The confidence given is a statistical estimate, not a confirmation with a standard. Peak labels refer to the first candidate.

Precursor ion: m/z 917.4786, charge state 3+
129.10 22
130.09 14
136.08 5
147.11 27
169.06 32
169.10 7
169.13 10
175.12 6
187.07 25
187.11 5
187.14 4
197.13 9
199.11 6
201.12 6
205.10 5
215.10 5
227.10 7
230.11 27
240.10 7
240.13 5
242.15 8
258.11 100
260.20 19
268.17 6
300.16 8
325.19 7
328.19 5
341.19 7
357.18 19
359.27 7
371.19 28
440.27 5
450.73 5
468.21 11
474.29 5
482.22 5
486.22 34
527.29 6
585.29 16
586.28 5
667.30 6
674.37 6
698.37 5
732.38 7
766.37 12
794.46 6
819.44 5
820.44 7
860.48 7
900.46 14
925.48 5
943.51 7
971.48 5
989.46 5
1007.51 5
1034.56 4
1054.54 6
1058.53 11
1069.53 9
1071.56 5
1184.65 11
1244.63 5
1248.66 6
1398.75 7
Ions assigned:
mz,ion
147.11,y1+
440.27,y4+
527.29,y5+
674.37,y6+
900.46,y8+
450.73,y8++
971.48,y9+
1058.53,y10+
1244.63,y12+
205.10,b2+
1069.53,b11+
129.10,y1-H2O+
130.09,y1-NH3+
Interpretation: FGVPTGPEGQVPVAGLSVSAPEFSVGHK
P(correct): 0.90
Formula: C125H192N32O38; Monoisotopic mass: 2749.4075 Da; Error: +2.3 ppm; Bond coverage: 10 of 27; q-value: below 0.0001; Protein: AHNAK nucleoprotein (AHNAK, A0ABI8ARF9); Taxon: Felis catus; Observed mass: 2749.414 Da; Stretches of unproven order: F1-G2, V3-V11, P12-L16, S17-V18, P21-E22, V25-H27

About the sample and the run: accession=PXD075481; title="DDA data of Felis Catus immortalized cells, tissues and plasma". This one is from Felis catus. Recorded for this sample: material: brain tissue; health: healthy. The proteins were cleaved with trypsin. Spectra were acquired by HCD fragmentation; the instrument was Q Exactive HF.